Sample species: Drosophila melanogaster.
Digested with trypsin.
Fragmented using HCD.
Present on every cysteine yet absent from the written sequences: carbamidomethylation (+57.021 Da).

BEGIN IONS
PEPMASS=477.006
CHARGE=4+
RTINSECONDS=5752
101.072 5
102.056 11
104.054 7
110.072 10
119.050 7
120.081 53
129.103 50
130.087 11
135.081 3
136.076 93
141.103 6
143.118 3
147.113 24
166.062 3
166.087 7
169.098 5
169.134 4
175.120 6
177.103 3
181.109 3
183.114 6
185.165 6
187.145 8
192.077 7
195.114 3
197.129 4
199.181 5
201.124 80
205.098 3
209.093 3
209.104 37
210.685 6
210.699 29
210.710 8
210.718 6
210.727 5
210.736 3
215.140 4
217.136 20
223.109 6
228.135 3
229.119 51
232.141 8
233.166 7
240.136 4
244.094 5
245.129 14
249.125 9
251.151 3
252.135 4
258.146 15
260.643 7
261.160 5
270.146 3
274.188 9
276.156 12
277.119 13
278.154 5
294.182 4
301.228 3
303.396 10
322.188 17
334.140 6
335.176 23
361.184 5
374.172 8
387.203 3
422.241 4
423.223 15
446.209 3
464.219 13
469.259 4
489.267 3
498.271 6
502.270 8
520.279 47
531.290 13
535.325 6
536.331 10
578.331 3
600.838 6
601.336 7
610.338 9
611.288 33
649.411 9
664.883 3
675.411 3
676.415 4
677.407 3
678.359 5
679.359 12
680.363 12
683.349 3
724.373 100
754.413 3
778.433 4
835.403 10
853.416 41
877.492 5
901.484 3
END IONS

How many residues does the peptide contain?
16 residues.

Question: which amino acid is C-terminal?
Lysine [K].

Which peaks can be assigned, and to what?
| m/z | ion |
|---|---|
| 102.06 | immonium E |
| 110.07 | immonium H |
| 120.08 | immonium F |
| 129.10 | y1-H2O |
| 130.09 | y1-NH3 |
| 136.08 | immonium Y |
| 147.11 | y1 |
| 181.11 | a2 |
| 209.10 | b2 |
| 252.14 | int PAT-H2O |
| 258.15 | y2-H2O |
| 260.64 | y4^2+ |
| 270.15 | int PAT |
| 276.16 | y2 |
| 322.19 | b3 |
| 374.17 | int PFE |
| 423.22 | y3 |
| 469.26 | b4 |
| 489.27 | b9-H2O^2+ |
| 498.27 | b9^2+ |
| 502.27 | y4-H2O |
| 520.28 | y4 |
| 683.35 | y5 |

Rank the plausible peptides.
* AHIFKEPATINYPFEK (confidence 0.99)

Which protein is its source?
NADH dehydrogenase (ubiquinone) 23 kDa subunit (ND-23, Q9VF27), residues 80 to 95.

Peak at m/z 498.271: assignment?
The signal at m/z 498.271 corresponds to b9^2+, namely the first 9 residues (AHIFKEPAT), charge 2+.